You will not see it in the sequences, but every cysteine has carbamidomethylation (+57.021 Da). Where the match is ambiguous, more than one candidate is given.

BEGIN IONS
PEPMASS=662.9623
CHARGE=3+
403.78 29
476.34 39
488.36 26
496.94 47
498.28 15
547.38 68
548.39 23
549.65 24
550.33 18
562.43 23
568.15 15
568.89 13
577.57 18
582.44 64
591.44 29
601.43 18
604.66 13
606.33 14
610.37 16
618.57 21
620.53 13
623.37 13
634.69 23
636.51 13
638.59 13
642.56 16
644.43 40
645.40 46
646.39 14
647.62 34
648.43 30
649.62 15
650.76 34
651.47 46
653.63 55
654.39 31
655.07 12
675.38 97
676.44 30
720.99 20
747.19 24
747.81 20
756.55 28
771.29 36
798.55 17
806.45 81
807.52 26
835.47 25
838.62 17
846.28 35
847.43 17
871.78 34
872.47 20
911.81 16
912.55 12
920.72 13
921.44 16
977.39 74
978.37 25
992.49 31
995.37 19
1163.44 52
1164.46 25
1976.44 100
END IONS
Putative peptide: EDFYHTAMWMQASLEK
Posterior probability: 99%
Competing matches: -
PTMs: none
Formula: C89H127N21O27S2
Monoisotopic mass: 1985.8652 Da
Precursor error: -0.0 ppm
Share of listed intensity explained: 43%
Measured neutral mass: 1985.865 Da
Annotated peaks:
476.34	y4
547.38	y5
675.38	y6
806.45	y7
403.78	y7^2+
992.49	y8
496.94	y8^2+
562.43	y9^2+
798.55	y13^2+
871.78	y14^2+
995.37	b8
498.28	b8^2+
591.44	b9^2+
720.99	b11^2+
756.55	b12^2+
977.39	b8-H2O
582.44	b9-H2O^2+
548.39	y5 isotope
676.44	y6 isotope
807.52	y7 isotope
978.37	b8-H2O isotope

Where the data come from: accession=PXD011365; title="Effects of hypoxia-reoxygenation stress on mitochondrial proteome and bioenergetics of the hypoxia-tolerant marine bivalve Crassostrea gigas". The sample was sourced from Magallana gigas. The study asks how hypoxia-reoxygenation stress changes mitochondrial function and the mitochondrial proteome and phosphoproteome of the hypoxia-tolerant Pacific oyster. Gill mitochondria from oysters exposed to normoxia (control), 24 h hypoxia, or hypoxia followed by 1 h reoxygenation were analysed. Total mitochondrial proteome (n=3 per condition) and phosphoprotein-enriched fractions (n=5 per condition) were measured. The sample: material: gill mitochondria; extract: phosphoprotein-enriched mitochondrial proteins. Digestion of the proteins employed trypsin. Expect fragment mass errors of up to 0.5 m/z.